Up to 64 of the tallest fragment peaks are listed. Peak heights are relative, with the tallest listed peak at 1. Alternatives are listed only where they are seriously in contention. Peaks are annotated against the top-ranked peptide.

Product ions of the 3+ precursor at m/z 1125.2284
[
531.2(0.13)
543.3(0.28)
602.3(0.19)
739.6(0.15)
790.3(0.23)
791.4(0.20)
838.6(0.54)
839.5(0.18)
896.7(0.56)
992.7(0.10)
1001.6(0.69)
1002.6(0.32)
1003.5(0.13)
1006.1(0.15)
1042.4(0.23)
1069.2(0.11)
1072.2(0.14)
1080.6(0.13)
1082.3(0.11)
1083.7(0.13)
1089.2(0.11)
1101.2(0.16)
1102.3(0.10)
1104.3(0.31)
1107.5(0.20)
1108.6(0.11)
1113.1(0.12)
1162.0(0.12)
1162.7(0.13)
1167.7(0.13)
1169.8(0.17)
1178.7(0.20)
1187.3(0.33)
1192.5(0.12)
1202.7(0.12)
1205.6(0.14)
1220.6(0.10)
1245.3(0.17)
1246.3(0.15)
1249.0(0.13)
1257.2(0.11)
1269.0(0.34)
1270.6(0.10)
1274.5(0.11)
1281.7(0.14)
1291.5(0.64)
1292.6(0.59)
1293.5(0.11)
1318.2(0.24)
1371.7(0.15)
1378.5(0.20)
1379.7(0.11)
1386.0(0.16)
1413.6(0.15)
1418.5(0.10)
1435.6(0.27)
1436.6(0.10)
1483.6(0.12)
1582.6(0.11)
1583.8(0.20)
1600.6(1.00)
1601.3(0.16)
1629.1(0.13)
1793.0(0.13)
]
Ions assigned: 531.2 is y4, 602.3 is y5, 790.3 is y7, 1107.5 is y10, 1291.5 is y12, 1378.5 is y13, 1435.6 is y14, 1582.6 is y15, 1187.3 is y22++, 1269.0 is y23++, 1318.2 is y24++, 543.3 is b3, 739.6 is b5, 838.6 is b6, 1001.6 is b7, 1270.6 is b10, 1371.7 is b11, 896.7 is b14++, 1257.2 is b21++, 1600.6 is b28++, 1274.5 is y12-NH3, 1080.6 is b8-H2O, 839.5 is b6 isotope, 1002.6 is b7 isotope, 1108.6 is y10 isotope, 1436.6 is y14 isotope
Candidates:
  (tmt)-LTVPVVYPDGTEQYFGSPSDMASTAENIR: 90%
Monoisotopic mass: 3372.6387 Da
Precursor mass error: +7.3 ppm
Explained intensity: 56%
Backbone bonds with an ion: 16 of 28
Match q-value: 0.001
Source protein: SEC14 domain and spectrin repeat-containing protein 1 (SESTD1, Q86VW0)
Observed mass: 3372.663 Da

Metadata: Material from Homo sapiens was analysed. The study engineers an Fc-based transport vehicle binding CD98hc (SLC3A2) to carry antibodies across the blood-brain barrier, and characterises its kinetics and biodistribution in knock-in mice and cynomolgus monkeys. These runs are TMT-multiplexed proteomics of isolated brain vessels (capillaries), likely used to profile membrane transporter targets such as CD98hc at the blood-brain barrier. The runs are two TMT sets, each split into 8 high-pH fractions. Proteolysis was carried out with trypsin. Spectra were acquired by CID fragmentation; the instrument was Orbitrap Fusion. Low-resolution MS/MS; allow 0.5 m/z on fragment masses.